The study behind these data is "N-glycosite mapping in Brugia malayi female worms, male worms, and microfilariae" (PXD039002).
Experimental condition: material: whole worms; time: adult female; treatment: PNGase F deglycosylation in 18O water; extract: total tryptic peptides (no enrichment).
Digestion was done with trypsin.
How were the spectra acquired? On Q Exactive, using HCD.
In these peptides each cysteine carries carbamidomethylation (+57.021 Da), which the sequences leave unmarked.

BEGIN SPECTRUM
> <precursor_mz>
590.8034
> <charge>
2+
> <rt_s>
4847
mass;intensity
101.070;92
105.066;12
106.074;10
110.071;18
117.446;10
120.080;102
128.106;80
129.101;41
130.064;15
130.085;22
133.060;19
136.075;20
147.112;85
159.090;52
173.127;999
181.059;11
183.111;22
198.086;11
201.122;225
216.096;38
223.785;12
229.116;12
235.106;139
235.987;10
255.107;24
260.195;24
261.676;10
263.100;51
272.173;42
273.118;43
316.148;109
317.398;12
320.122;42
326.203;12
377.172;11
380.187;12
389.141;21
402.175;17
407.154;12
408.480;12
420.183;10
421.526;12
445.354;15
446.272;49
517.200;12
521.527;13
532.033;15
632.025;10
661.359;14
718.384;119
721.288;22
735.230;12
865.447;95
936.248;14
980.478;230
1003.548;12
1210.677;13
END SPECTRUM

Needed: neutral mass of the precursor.
Computed: 1179.592 Da. Method: (m/z − 1.00728) × 2.

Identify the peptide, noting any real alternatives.
SIDFGSQWIK
Confidence: 99%
Alternatives: none close

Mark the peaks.
101.07 Q immonium | 120.08 F immonium | 129.10 y1-H2O | 130.09 y1-NH3 | 147.11 y1 | 159.09 W immonium | 173.13 a2 | 183.11 b2-H2O | 198.09 int(SQ-H2O) | 201.12 b2 | 216.10 int(SQ) | 229.12 int(ID) | 235.11 int(DF-CO) | 255.11 int(GSQ-H2O) | 260.20 y2 | 263.10 int(DF) | 273.12 int(GSQ) | 316.15 b3 | 320.12 int(DFG) | 402.18 int(SQW) | 407.15 int(DFGS) | 420.18 int(FGSQ) | 446.27 y3 | 661.36 y5 | 718.38 y6 | 865.45 y7 | 980.48 y8

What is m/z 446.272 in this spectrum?
m/z 446.272 represents y3, namely the last 3 residues (WIK), charge 1+.

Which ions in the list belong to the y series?
y1, y2, y3, y5, y6, y7 and y8.